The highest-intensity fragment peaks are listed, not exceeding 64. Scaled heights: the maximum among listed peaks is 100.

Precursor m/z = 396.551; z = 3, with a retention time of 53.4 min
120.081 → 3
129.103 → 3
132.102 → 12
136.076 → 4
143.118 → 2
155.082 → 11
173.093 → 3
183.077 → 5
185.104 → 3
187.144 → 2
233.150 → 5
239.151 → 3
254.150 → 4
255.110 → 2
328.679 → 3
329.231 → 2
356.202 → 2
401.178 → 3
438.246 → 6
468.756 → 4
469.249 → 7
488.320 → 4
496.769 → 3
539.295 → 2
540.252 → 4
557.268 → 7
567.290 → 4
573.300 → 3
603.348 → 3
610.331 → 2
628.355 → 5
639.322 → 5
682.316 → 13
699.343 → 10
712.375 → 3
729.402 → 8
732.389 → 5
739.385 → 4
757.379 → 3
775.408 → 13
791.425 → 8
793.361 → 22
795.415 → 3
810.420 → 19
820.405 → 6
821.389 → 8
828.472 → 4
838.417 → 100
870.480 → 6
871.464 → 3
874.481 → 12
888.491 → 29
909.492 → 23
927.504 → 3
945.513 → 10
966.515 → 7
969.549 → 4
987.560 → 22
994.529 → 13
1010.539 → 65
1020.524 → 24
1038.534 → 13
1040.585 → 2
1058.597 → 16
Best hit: EAVREDRVTL
Probability: 0.99
Modifications: none
Molecular formula: C49H86N16O18
Calculated monoisotopic mass: 1186.6306 Da
Cleavages seen: 8 of 9
Fragment matches: 132.102 [y_1], 173.093 [a_2], 183.077 [b_2-H2O], 233.150 [y_2], 401.178 [int. RED], 438.246 [b_4-H2O], 469.249 [b_8-H2O++], 488.320 [y_4], 567.290 [b_5-H2O], 603.348 [y_5], 682.316 [b_6-H2O], 732.389 [y_6], 838.417 [b_7-H2O], 870.480 [y_7-H2O], 871.464 [y_7-NH3], 888.491 [y_7], 969.549 [y_8-H2O], 987.560 [y_8], 1038.534 [b_9-H2O], 1040.585 [y_9-H2O], 1058.597 [y_9]

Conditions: The sample was sourced from Homo sapiens. Recorded for this sample: material: lung tumor tissue; clinical group: non-small cell lung carcinoma; extract: MHC class I immunoprecipitation (W6/32), eluted peptides. Keep in mind that nobody digested this sample with a protease before measuring it. Data were collected on orbitrap.